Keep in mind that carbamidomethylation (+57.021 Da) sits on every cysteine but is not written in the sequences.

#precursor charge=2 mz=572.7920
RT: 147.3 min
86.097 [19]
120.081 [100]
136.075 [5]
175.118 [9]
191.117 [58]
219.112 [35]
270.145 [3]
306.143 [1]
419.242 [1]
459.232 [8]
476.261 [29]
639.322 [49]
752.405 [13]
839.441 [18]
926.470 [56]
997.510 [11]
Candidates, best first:
#1 FASSLYGPFR (99%)
Mods: none | Precursor mass error: -1.6 ppm | Bonds covered: 8 of 9 | Protein's organism: Pseudomonas putida | Observed mass: 1143.569 Da | Order taken from the database: P8-F9
Explained peaks: [(120.081, "imm F"), (191.117, "a2"), (926.470, "y8"), (639.322, "y5"), (219.112, "b2"), (476.261, "y4"), (86.097, "imm L/I"), (839.441, "y7"), (752.405, "y6"), (997.510, "y9"), (175.118, "y1"), (459.232, "y4-NH3"), (136.075, "imm Y"), (419.242, "y3"), (306.143, "b3")]

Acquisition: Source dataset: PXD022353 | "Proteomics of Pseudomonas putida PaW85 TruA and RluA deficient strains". Biological source: Pseudomonas putida KT2440. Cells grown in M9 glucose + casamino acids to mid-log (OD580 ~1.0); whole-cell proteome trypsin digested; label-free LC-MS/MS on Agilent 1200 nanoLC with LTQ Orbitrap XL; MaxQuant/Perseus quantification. Sample details: strain: PaW85 (KT2440 isogenic); material: whole cells; genotype: wild type; medium: M9 glucose + casamino acids; time: mid-log phase. Proteins were cut into peptides with trypsin. Acquisition instrument: LTQ Orbitrap XL.